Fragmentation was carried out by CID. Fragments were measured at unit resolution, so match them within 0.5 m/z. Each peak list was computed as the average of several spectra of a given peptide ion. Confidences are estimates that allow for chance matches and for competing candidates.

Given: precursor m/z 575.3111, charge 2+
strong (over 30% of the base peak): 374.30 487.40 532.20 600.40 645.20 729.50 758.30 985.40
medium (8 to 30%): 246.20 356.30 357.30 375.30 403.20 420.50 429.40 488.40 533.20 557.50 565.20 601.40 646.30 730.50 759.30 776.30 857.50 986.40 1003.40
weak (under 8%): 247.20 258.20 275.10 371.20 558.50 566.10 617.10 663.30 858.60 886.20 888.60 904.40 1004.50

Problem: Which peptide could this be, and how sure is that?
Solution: EYQELLQVK
How sure: 0.99
Next best: none in contention

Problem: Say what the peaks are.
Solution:
m/z 246.20: y2
m/z 374.30: y3
m/z 487.40: y4
m/z 600.40: y5
m/z 729.50: y6
m/z 857.50: y7
m/z 429.40: y7^2
m/z 663.30: b5
m/z 776.30: b6
m/z 904.40: b7
m/z 1003.40: b8
m/z 420.50: y7-H2O^2
m/z 275.10: b2-H2O
m/z 403.20: b3-H2O
m/z 532.20: b4-H2O
m/z 645.20: b5-H2O
m/z 758.30: b6-H2O
m/z 985.40: b8-H2O
m/z 356.30: y3-H2O or y6-H2O^2
m/z 375.30: y3 M+1
m/z 488.40: y4 M+1
m/z 601.40: y5 M+1
m/z 730.50: y6 M+1
m/z 759.30: b6-H2O M+1
m/z 858.60: y7 M+1
m/z 986.40: b8-H2O M+1
m/z 1004.50: b8 M+1

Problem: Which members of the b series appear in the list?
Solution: b5, b6, b7 and b8.

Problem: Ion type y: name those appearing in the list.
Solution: y2, y3, y4, y5, y6 and y7.

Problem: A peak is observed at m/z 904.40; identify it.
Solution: The peak at m/z 904.40 is assigned to b7, which represents the first 7 residues (EYQELLQ), charge 1+.